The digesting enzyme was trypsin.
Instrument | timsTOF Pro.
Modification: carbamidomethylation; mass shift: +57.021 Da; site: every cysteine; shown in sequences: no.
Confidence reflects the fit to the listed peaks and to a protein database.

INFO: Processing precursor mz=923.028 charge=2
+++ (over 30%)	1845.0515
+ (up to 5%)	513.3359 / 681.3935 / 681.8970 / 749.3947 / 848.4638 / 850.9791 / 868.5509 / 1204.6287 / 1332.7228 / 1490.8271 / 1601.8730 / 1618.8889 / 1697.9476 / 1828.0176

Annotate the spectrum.
513.34,y5
868.55,y8 +NLK
681.39,y12^2+
1490.83,y13 +E
1618.89,y14 +Q
749.39,b6
848.46,b7 +V
1204.63,b10 +ENL
1332.72,b11 +K
1601.87,y14-17
1845.05,precursor
681.90,y12^2+ isotope

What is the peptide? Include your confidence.
1. LIQEHQVENLKPAVVK, 0.99

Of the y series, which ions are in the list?
y5, y8, y12, y13 and y14.